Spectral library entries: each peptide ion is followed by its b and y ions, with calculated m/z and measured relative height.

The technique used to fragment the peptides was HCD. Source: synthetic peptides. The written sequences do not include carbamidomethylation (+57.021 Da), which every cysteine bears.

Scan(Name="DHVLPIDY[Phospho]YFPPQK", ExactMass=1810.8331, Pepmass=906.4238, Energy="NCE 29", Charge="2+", peaks={253.093: (59, "b2"), 352.162: (100, "b3"), 372.224: (6, "y3"), 465.246: (41, "b4"), 469.277: (53, "y4"), 616.345: (6, "y5"), 674.305: (5, "y10^2+"), 675.382: (2, "b6"), 730.847: (2, "y11^2+"), 779.409: (1, "y6"), 790.409: (1, "b7"), 1022.438: (4, "y7"), 1137.465: (4, "y8"), 1196.502: (4, "b9"), 1250.549: (1, "y9"), 1343.571: (10, "b10"), 1347.602: (76, "y10"), 1460.686: (21, "y11"), 1559.755: (6, "y12")})

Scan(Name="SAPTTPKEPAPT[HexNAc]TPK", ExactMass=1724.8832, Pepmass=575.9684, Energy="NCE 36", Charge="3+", peaks={147.113: (7, "y1"), 159.076: (28, "b2"), 244.166: (66, "y2"), 256.129: (5, "b3"), 345.213: (11, "y3"), 458.225: (1, "b5"), 522.266: (1, "y8^2+"), 539.282: (3, "b11^2+"), 586.314: (1, "y9^2+"), 634.840: (9, "y10^2+"), 683.372: (100, "b7"), 685.364: (1, "y11^2+"), 746.393: (14, "y5"), 784.414: (4, "y13^2+"), 812.415: (5, "b8"), 817.430: (1, "y6"), 914.483: (6, "y7"), 980.505: (3, "b10"), 1077.557: (3, "b11"), 1268.673: (4, "y10")})

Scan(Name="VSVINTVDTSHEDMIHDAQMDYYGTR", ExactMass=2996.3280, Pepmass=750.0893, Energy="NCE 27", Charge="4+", peaks={187.108: (40, "b2"), 286.176: (20, "b3"), 659.315: (10, "y5"), 678.786: (20, "y11^2+"), 795.335: (20, "y20^3+"), 829.018: (30, "y21^3+"), 867.032: (100, "y22^3+"), 904.727: (80, "y23^3+"), 905.382: (100, "y7"), 937.750: (40, "y24^3+"), 966.760: (40, "y25^3+"), 1142.965: (30, "y19^2+"), 1192.500: (10, "y20^2+")})

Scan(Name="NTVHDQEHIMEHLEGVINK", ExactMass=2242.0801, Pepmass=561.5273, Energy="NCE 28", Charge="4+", peaks={147.113: (17, "y1"), 216.098: (31, "b2"), 261.156: (24, "y2"), 315.166: (5, "b3"), 374.240: (12, "y3"), 386.732: (13, "y7^2+"), 452.225: (4, "b4"), 455.261: (12, "y8^2+"), 473.308: (1, "y4"), 473.919: (9, "y12^3+"), 481.210: (18, "b8^2+"), 491.218: (14, "b12^3+"), 528.912: (4, "b13^3+"), 530.330: (37, "y5"), 537.752: (6, "b9^2+"), 559.619: (4, "y14^3+"), 567.252: (9, "b5"), 571.927: (14, "b14^3+"), 585.303: (18, "y10^2+"), 590.934: (26, "b15^3+"), 597.961: (17, "y15^3+"), 603.272: (3, "b10^2+"), 623.956: (6, "b16^3+"), 641.845: (19, "y11^2+"), 643.648: (100, "y16^3+"), 659.372: (40, "y6"), 667.793: (18, "b11^2+"), 676.670: (63, "y17^3+"), 695.311: (3, "b6"), 699.665: (6, "b18^3+"), 710.353: (21, "y18^3+"), 736.323: (32, "b12^2+"), 772.456: (13, "y7"), 774.896: (1, "y13^2+"), 792.865: (4, "b13^2+"), 824.353: (8, "b7"), 838.925: (3, "y14^2+"), 885.897: (12, "b15^2+"), 896.438: (15, "y15^2+"), 909.515: (5, "y8"), 935.431: (13, "b16^2+"), 961.412: (4, "b8"), 1038.558: (1, "y9"), 1169.598: (4, "y10"), 1334.579: (4, "b11")})

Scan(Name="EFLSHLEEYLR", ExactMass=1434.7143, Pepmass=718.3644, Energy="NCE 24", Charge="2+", peaks={175.119: (8, "y1"), 277.118: (10, "b2"), 288.203: (3, "y2"), 477.234: (3, "b4"), 480.251: (6, "y7^2+"), 523.767: (12, "y8^2+"), 580.309: (13, "y4"), 614.293: (3, "b5"), 653.843: (5, "y10^2+"), 709.352: (100, "y5"), 727.377: (3, "b6"), 822.436: (13, "y6"), 856.420: (3, "b7"), 959.495: (10, "y7"), 1046.526: (12, "y8"), 1159.611: (4, "y9")})

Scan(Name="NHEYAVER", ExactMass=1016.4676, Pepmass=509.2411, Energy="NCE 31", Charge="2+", peaks={175.119: (21, "y1"), 252.109: (73, "b2"), 304.162: (5, "y2"), 381.152: (25, "b3"), 403.230: (6, "y3"), 452.220: (68, "y7^2+"), 474.267: (22, "y4"), 544.215: (4, "b4"), 615.252: (3, "b5"), 637.330: (66, "y5"), 714.321: (3, "b6"), 766.373: (100, "y6"), 843.363: (3, "b7"), 903.432: (2, "y7")})

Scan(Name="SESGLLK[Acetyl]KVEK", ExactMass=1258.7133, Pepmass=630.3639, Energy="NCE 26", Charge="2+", peaks={147.113: (14, "y1"), 217.082: (31, "b2"), 276.155: (12, "y2"), 304.114: (7, "b3"), 361.135: (7, "b4"), 375.224: (9, "y3"), 393.758: (2, "y6^2+"), 450.300: (3, "y7^2+"), 474.219: (9, "b5"), 478.811: (14, "y8^2+"), 503.319: (14, "y4"), 522.327: (100, "y9^2+"), 557.311: (3, "b10^2+"), 586.848: (11, "y10^2+"), 673.424: (28, "y5"), 757.409: (6, "b7"), 786.508: (38, "y6"), 885.504: (3, "b8"), 899.592: (8, "y7"), 956.614: (18, "y8"), 984.572: (12, "b9"), 1043.646: (44, "y9"), 1113.615: (17, "b10")})

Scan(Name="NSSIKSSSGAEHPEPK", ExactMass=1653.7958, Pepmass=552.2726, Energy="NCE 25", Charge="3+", peaks={147.113: (1, "y1"), 202.082: (10, "b2"), 244.166: (52, "y2"), 289.114: (1, "b3"), 304.164: (6, "y5^2+"), 368.685: (1, "y6^2+"), 402.198: (2, "b4"), 404.203: (1, "y7^2+"), 432.714: (1, "y8^2+"), 470.261: (19, "y4"), 476.230: (3, "y9^2+"), 519.746: (1, "y10^2+"), 563.262: (13, "y11^2+"), 593.278: (22, "b12^2+"), 607.320: (5, "y5"), 627.310: (12, "y12^2+"), 683.852: (7, "y13^2+"), 706.326: (100, "b14^2+"), 727.368: (26, "y14^2+"), 736.362: (4, "y6"), 754.852: (3, "b15^2+"), 770.884: (8, "y15^2+"), 919.448: (2, "b10"), 1048.491: (6, "b11")})